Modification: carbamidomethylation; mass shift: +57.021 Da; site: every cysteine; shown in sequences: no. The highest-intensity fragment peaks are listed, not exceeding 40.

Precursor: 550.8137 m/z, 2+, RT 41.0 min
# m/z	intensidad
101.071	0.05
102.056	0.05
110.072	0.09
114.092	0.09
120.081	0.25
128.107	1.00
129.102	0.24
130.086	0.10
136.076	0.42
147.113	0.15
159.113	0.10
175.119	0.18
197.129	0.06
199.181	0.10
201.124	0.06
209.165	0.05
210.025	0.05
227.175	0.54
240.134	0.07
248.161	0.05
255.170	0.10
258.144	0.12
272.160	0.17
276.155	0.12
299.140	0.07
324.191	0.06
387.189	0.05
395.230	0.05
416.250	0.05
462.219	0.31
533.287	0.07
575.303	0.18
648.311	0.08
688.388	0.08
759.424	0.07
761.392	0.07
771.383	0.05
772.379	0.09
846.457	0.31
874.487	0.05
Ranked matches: {"[+42.0106]-LVSALIGEEK": "99%"}
Modifications: acetylation on the N-terminus
Theoretical neutral mass: 1099.6125 Da
Error: +0.3 ppm
Explained intensity: 64%
Bonds covered: 7 of 9
Species: Homo sapiens
Identified fragments:
147.113: y1
276.155: y2
462.219: y4
575.303: y5
688.388: y6
759.424: y7
846.457: y8
255.170: b2
129.102: y1-H2O
130.086: y1-NH3
258.144: y2-H2O
387.189: y3-H2O
324.191: b3-H2O
395.230: b4-H2O
128.107: a1
227.175: a2
272.160: int SAL
102.056: imm. E

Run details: The sample comes from Homo sapiens. Digested with trypsin. The method of fragmentation was HCD.